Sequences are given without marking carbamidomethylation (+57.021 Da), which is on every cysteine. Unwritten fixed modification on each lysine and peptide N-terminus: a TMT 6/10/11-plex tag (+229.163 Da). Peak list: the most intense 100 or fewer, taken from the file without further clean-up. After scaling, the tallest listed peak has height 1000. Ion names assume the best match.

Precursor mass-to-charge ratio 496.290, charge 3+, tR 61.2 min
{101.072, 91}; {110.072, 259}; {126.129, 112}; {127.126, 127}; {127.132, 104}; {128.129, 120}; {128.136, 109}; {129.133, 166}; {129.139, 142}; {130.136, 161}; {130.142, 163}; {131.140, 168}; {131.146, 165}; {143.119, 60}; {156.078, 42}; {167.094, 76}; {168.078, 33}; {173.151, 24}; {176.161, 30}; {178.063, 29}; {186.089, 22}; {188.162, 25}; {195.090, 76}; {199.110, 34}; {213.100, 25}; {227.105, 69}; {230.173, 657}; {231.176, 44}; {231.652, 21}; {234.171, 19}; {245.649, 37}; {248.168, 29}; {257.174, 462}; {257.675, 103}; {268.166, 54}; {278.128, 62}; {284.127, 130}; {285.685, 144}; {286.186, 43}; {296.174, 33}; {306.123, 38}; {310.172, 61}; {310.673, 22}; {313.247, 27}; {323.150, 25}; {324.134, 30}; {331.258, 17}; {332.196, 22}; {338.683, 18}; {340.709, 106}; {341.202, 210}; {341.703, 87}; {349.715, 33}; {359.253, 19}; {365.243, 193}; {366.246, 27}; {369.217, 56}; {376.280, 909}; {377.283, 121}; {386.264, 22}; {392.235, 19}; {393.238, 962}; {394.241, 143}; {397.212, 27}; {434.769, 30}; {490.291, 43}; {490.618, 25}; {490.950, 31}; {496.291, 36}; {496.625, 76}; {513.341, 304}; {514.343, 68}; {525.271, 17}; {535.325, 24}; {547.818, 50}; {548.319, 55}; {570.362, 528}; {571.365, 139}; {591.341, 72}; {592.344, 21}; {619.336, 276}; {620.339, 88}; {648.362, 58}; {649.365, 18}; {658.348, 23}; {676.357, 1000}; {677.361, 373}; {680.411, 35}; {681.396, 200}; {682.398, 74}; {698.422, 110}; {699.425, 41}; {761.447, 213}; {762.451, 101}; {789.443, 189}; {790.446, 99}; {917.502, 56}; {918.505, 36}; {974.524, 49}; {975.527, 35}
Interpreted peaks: [(676.357, "b4+"), (393.238, "b1+"), (376.280, "y1+"), (230.173, "cleaved tag"), (570.362, "y3+"), (257.174, "y2++"), (677.361, "b4+ isotope"), (513.341, "y2+"), (619.336, "b3+"), (110.072, "imm(H)"), (761.447, "a5+"), (341.202, "y4-NH3++"), (681.396, "y4-NH3+"), (365.243, "a1+"), (789.443, "b5+"), (131.140, "tag reporter"), (129.133, "tag reporter"), (131.146, "tag reporter"), (130.142, "tag reporter"), (130.136, "tag reporter"), (285.685, "y3++"), (394.241, "b1+ isotope"), (129.139, "tag reporter"), (571.365, "y3+ isotope"), (284.127, "internal PEG"), (127.126, "tag reporter"), (377.283, "y1+ isotope"), (128.129, "tag reporter"), (126.129, "tag reporter"), (698.422, "y4+"), (128.136, "tag reporter"), (127.132, "tag reporter"), (257.675, "y2++ isotope"), (762.451, "a5+ isotope"), (790.446, "b5+ isotope"), (101.072, "imm(Q)"), (620.339, "b3+ isotope"), (341.703, "y4-NH3++ isotope"), (195.090, "internal GH"), (167.094, "internal GH-CO"), (682.398, "y4-NH3+ isotope"), (591.341, "a3+"), (227.105, "internal PE"), (514.343, "y2+ isotope"), (648.362, "a4+"), (917.502, "b6+"), (548.319, "y8++ isotope"), (547.818, "y8++"), (974.524, "b7+"), (231.176, "cleaved tag isotope"), (490.291, "b2+"), (286.186, "y3++ isotope"), (699.425, "y4+ isotope"), (918.505, "b6+ isotope"), (496.291, "precursor+++"), (975.527, "b7+ isotope"), (680.411, "y4-H2O+"), (199.110, "internal PE-CO"), (349.715, "y4++"), (490.950, "precursor-NH3+++ isotope"), (434.769, "y6++"), (397.212, "internal PEGI"), (366.246, "a1+ isotope"), (323.150, "internal QGH"), (490.618, "precursor-NH3+++"), (658.348, "b4-H2O+"), (186.089, "internal QG"), (592.344, "a3+ isotope"), (359.253, "y1-NH3+"), (649.365, "a4+ isotope"), (525.271, "internal PEGIQ")]
Best match: YPEGIQGHK (99%)
Modified residues: only the fixed ones | Formula: C62[13C]8H109N15[15N]2O18 | Calculated mass: 1485.8346 Da | Share of listed intensity explained: 91% | Bonds covered: 8 of 8 | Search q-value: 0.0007 | Organism: Desulfitobacterium hafniense | Precursor neutral mass: 1485.848 Da | Residues whose order the peaks leave open: none

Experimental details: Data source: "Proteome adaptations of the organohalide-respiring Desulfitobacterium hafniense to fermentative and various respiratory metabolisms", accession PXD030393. Species of origin: Desulfitobacterium hafniense DCB-2. Sample conditions: strain: DCB-2; material: cells; extract: OFF-Gel peptide fraction; fraction: 10. Proteins were proteolysed with trypsin. Fragmentation was carried out by HCD, with Orbitrap Fusion Lumos as the instrument.